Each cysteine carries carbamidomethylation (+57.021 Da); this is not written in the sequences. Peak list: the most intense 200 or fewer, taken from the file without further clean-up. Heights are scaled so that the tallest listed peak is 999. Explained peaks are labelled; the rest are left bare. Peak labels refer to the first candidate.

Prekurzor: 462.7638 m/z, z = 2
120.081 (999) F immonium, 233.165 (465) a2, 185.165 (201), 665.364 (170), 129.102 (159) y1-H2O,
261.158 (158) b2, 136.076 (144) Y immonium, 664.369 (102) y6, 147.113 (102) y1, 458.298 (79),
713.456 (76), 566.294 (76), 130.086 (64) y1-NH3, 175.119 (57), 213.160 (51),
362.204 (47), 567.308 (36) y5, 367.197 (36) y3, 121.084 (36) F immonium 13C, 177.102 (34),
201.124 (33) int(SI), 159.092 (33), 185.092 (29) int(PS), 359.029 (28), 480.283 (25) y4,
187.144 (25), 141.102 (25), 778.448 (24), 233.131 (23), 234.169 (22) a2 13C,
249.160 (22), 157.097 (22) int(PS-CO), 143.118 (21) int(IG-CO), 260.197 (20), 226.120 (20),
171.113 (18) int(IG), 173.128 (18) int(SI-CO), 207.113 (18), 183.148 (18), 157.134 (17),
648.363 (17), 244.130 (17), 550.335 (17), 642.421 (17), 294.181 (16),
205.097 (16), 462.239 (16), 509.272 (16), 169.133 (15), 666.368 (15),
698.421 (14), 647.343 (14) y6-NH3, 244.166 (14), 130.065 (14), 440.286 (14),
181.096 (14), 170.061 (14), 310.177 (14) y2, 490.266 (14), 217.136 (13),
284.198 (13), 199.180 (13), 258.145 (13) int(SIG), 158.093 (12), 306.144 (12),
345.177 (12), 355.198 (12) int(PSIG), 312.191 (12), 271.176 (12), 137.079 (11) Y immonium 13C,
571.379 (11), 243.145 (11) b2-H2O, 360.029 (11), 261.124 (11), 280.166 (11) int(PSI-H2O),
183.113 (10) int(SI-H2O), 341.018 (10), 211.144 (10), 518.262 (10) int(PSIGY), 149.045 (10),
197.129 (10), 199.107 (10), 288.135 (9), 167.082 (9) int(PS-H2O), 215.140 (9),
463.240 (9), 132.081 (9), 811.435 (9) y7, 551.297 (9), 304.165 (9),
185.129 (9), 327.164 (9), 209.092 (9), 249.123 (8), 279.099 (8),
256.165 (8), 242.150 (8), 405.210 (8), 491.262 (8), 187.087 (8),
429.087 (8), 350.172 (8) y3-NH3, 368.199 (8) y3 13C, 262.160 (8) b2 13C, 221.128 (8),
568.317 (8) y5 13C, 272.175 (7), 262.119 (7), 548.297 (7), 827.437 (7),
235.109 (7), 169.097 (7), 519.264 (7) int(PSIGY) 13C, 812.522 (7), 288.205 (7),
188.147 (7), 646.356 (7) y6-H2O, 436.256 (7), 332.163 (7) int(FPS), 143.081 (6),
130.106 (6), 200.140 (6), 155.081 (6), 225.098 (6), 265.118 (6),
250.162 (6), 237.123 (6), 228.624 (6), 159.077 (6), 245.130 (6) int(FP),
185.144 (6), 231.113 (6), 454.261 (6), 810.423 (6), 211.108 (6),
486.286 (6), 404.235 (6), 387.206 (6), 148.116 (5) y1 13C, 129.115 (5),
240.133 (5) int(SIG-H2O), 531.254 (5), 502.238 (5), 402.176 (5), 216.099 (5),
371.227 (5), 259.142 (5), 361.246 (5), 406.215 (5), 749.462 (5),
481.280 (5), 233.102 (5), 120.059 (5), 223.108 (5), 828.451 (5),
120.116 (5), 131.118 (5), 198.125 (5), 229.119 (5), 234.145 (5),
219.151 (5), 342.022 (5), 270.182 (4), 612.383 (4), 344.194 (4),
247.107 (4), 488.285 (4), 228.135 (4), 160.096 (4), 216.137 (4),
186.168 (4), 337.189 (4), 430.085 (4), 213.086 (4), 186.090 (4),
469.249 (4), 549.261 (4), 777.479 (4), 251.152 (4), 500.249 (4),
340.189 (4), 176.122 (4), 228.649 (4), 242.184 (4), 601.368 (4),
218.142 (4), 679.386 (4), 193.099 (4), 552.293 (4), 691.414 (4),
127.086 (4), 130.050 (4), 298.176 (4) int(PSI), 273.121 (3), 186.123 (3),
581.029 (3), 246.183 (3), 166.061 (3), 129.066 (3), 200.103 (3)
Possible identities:
- LFPSIGYK, 99%
Calculated monoisotopic mass: 923.5117 Da; Precursor error: +1.5 ppm; Neutral mass: 923.513 Da; Residues the ladder does not order: none

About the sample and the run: Enzyme: trypsin. The peptide ions were fragmented by HCD; the mass spectrometer was Q Exactive HF.